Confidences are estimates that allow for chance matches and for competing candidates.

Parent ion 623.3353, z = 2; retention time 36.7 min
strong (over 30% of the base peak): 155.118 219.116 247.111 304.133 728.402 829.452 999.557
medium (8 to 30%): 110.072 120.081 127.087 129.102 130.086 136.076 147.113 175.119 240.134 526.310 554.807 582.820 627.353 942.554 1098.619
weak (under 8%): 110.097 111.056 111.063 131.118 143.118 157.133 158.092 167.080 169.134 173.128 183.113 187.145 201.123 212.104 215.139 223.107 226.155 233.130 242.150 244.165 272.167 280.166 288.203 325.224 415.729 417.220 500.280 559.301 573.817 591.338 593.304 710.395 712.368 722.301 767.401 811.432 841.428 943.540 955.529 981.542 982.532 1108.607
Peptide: M[Oxidation]VGLTTTHTLR (99%)
Chemical formula: C52H92N16O17S
Theoretical neutral mass: 1244.6547 Da
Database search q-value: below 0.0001
Measured neutral mass: 1244.656 Da
Residues whose order the peaks leave open: H8-T9
Matched peaks: 110.072 imm. H, 158.092 y1-NH3, 175.119 y1, 183.113 b2-CH4SO, 187.145 internal LT-CO, 215.139 internal LT, 219.116 a2, 240.134 b3-CH4SO, 247.111 b2, 288.203 y2, 304.133 b3, 417.220 b4, 500.280 y9(2+), 526.310 y4, 591.338 parent-CH4SO(2+), 627.353 y5, 710.395 y6-H2O, 728.402 y6, 829.452 y7, 981.542 y9-H2O, 982.532 y9-NH3, 999.557 y9, 1098.619 y10

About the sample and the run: The sample material stems from Homo sapiens. Sample conditions: strain: VCaP; material: prostate cancer cell line. The digestion used trypsin. Fragmentation was carried out by HCD, with Q Exactive Plus as the instrument.